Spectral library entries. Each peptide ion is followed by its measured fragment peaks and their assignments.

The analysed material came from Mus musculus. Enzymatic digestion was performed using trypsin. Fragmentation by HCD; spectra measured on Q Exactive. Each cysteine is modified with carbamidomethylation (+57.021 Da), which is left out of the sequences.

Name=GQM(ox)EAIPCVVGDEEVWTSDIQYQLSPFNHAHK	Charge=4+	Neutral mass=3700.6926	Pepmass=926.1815
(258.091 29) PC internal
(266.151 11)
(277.086 16) M(ox)E internal
(293.113 12)
(348.123 25) M(ox)EA internal
(357.160 39) PCV internal
(456.228 28) PCVV internal
(530.215 13)
(533.202 38) b5+
(582.287 20) b6-CH4SO+
(594.327 14)
(601.273 14)
(618.295 14) a6+
(628.277 43) b6-H2O+
(629.272 28) b6-NH3+
(646.289 100) b6+
(754.354 27)
(757.330 12)
(813.986 12)
(849.437 12) y14++
(849.927 13)
(850.435 43) y7+
(854.410 29)
(878.019 20)
(883.398 45)
(886.361 36)
(892.947 19) y15++
(893.438 26)
(903.375 14) b8+
(937.467 50) y8+
(943.465 47) y16++
(955.462 20)
(960.043 13)
(985.425 26) b9-NH3+
(1002.451 18) b9+
(1019.480 50) y26+++
(1024.072 22)
(1027.994 17) y17-NH3++
(1036.506 87) y17++
(1050.548 17) y9+
(1053.511 19)
(1073.615 19)
(1074.097 16)
(1086.037 30) y18++
(1101.541 12)
(1130.629 29)
(1150.539 21)
(1151.059 21)
(1168.533 73)
(1171.522 20)
(1178.607 14) y10+
(1193.520 13)
(1204.650 16)
(1215.090 14) y20++
(1272.590 15) y21++
(1279.561 16)
(1280.548 22)
(1296.583 21)
(1301.114 65) y22++
(1341.670 28) y11+
(1350.647 39) y23++
(1400.175 16) y24++
(1469.726 14) y12+
(1498.759 14)
P(correct): 0.99

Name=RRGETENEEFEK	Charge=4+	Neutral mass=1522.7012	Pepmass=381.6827
(120.081 11) F immonium
(129.103 13) y1-H2O+
(130.050 2)
(130.087 10) y1-NH3+
(136.076 2)
(143.118 72)
(147.113 15) y1+
(157.134 2)
(171.113 26)
(173.129 2)
(175.119 5)
(181.097 3)
(186.089 2)
(197.129 2)
(209.093 4)
(231.114 2)
(240.135 3)
(242.150 2)
(244.166 7)
(249.124 3)
(250.142 3) b4++
(258.145 8) y2-H2O+
(276.156 4) y2+
(277.119 2)
(286.668 3)
(288.137 2)
(288.475 2)
(300.666 4) b5++
(331.490 2)
(331.684 3)
(351.189 5)
(365.186 10) b6++
(367.203 4)
(373.698 2)
(383.840 2)
(389.845 3)
(390.179 4)
(402.721 7)
(407.208 5)
(413.202 3) b7-H2O++
(413.697 4) b7-NH3++
(422.207 17) b7++
(423.224 10) y3+
(459.260 5)
(472.731 6)
(477.725 5) b8-H2O++
(478.218 6) b8-NH3++
(486.729 9) b8++
(520.252 10)
(521.251 16)
(533.278 2)
(534.265 5)
(542.738 2) b9-NH3++
(551.249 3) b9++
(552.266 3) y4+
(574.270 2)
(575.257 4)
(588.337 3)
(592.288 100)
(594.286 2)
(662.360 4)
(666.274 7)
(691.357 3)
(733.393 2)
P(correct): 0.99

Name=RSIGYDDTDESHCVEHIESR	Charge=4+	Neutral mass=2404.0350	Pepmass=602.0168
(175.119 17) y1+
(189.087 13) DT-CO internal
(199.071 11) DT-H2O internal
(200.139 19)
(217.082 24) DT internal
(225.098 15) SH internal
(228.135 30)
(242.150 23)
(244.094 20)
(244.141 11) b2+
(245.077 25) DE internal
(262.105 40)
(262.151 52) y2+
(321.173 24) y5++
(329.230 13) a3+
(341.220 51)
(357.225 30) b3+
(375.188 29)
(389.517 12) y9+++
(391.193 56) y3+
(414.247 83) b4+
(418.529 19) y10+++
(455.539 28)
(461.542 21) y11+++
(500.220 12)
(504.279 67) y4+
(515.245 25) y8++
(527.900 11)
(533.568 38) y13+++
(535.750 17)
(549.315 17) a5+
(570.317 12)
(570.823 13)
(571.911 13) y14+++
(577.312 62) b5+
(581.619 17)
(583.774 57) y9++
(597.514 42) p-H2O++++
(597.764 51) p-NH3++++
(627.289 56) y10++
(634.593 12) b16+++
(634.929 18) b16+++ isotope
(641.338 41) y5+
(682.806 23) y11-H2O++
(683.303 23) y11-NH3++
(691.809 46) y11++
(692.333 86) b6+
(734.374 31)
(749.325 73) y12++
(768.804 18) b13++
(770.388 26) y6+
(771.381 12)
(799.846 35) y13++
(807.364 100) b7+
(857.360 20) y14++
(869.444 17) y7+
(882.865 34) b15++
(908.410 17) b8+
(914.874 14) y15++
(957.501 14)
(1015.392 12)
(1023.438 43) b9+
(1029.480 39) y8+
(1152.484 11) b10+
P(correct): 0.99

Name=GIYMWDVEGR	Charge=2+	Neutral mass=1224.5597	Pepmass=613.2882
(85.012 6)
(86.097 64) L/I immonium
(88.040 3) D immonium
(101.072 3)
(102.056 13) E immonium
(104.054 6) M immonium
(110.072 22)
(115.088 3)
(120.081 29)
(129.103 31)
(130.087 14)
(134.993 3)
(136.076 100) Y immonium
(141.102 2)
(143.118 45) a2+
(147.113 19)
(155.082 3)
(158.092 3) y1-NH3+
(159.092 9) W immonium
(166.966 4)
(171.113 12) b2+
(173.092 6)
(173.129 3)
(175.120 14) y1+
(185.166 2)
(201.087 3)
(201.123 4)
(213.160 3)
(219.113 19)
(224.067 3)
(232.141 11) y2+
(240.098 5)
(241.094 4)
(243.151 2)
(244.167 3)
(258.145 3)
(260.198 2)
(267.117 27) YM-CO internal
(289.155 6)
(295.112 4) YM internal
(334.177 31) b3+
(341.219 8)
(361.186 6) y3+
(372.670 3) y6-NH3++
(460.253 19) y4+
(460.313 2)
(549.301 3)
(556.284 2)
(564.811 6)
(575.279 28) y5+
(595.320 7)
(596.300 4)
(604.277 3)
(619.321 3)
(664.349 3)
(691.386 3)
(699.867 7)
(756.409 2)
(761.359 79) y6+
(784.392 2)
(820.935 3)
(892.398 36) y7+
(983.505 3)
(1055.465 21) y8+
P(correct): 0.99

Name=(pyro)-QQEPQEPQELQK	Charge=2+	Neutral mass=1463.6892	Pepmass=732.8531
(101.746 2)
(102.056 3) E immonium
(115.087 5)
(129.066 5)
(129.102 5) y1-H2O+
(130.086 11) y1-NH3+
(134.993 3)
(147.113 21) y1+
(171.789 2)
(176.721 3)
(210.026 22)
(212.103 4) a2+
(226.119 49) PQ internal
(240.099 31) b2+
(249.164 2)
(257.161 3) y2-H2O+
(258.109 4) QE internal
(258.146 5) y2-NH3+
(275.171 5) y2+
(302.113 3)
(304.597 2)
(327.169 3)
(337.151 4) QEP-H2O internal
(338.132 3)
(355.162 63) QEP internal
(388.253 8) y3+
(396.114 3)
(466.195 2) b4+
(468.248 5) PQEL internal
(475.563 2)
(507.066 3)
(517.301 3) y4+
(531.263 3)
(539.515 2)
(540.273 16) y9-NH3++
(548.785 76) y9++
(587.861 2)
(594.250 5) b5+
(595.245 2)
(596.304 5) PQELQ internal
(709.318 3) PQEPQE internal
(714.325 3)
(722.854 5)
(723.294 11) b6+
(742.410 100) y6+
(774.897 4)
(842.434 3)
(853.440 9) y7-H2O+
(871.449 20) y7+
(914.495 5)
(951.410 2)
(999.504 4) y8+
(1096.556 16) y9+
(1144.548 4)
(1368.293 3)
P(correct): 0.99